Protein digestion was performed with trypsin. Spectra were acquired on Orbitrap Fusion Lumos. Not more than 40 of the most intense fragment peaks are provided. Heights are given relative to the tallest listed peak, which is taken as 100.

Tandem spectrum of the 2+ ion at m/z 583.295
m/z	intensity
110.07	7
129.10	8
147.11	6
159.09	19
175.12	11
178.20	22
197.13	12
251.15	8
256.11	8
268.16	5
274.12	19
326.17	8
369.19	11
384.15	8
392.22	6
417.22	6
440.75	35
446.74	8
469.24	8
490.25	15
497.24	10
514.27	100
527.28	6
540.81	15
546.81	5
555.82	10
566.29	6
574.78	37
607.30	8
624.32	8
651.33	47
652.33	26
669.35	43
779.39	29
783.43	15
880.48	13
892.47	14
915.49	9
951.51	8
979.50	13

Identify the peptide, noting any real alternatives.
1. WSIQHPGGQR (99%)

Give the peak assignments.
514.27,y5
651.33,y6
574.78,precursor-NH3++
779.39,y7
652.33,b5
274.12,b2
159.09,W immonium
490.25,y9++
892.47,y8
979.50,y9
369.19,b3-H2O
175.12,y1
497.24,y5-NH3
624.32,a5
326.17,y6++
256.11,b2-H2O
446.74,y8++
110.07,H immonium
417.22,y4